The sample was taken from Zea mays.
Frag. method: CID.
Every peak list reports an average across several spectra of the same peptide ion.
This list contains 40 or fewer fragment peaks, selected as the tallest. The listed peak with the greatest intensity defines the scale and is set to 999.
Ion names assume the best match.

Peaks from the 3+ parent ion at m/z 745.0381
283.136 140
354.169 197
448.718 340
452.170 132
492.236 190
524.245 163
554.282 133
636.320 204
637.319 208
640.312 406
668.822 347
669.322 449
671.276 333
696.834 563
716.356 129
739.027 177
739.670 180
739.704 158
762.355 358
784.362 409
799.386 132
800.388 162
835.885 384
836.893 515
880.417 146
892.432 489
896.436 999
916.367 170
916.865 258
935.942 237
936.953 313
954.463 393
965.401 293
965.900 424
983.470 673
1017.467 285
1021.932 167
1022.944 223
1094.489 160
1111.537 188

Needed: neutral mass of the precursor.
The calculation (m/z − 1.00728) × 3 returns 2232.092 Da.

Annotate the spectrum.
y6	636.320
y7	799.386
y8	896.436
y8++	448.718
y9	983.470
y9++	492.236
y10	1111.537
y12++	640.312
y13++	668.822
b4	524.245
b5	671.276
b6	784.362
b8	954.463
y10-NH3	1094.489
y14-H2O++	716.356
b7-NH3	880.417
a2	283.136
p-H2O+++	739.027
GPAQ internal	354.169
y13++ 13C	669.322

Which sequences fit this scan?
YFNVM(+15.99)ILGPAQSPYEGGVFK
Reliability: high

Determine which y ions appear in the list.
y6, y7, y8, y9, y10, y12 and y13.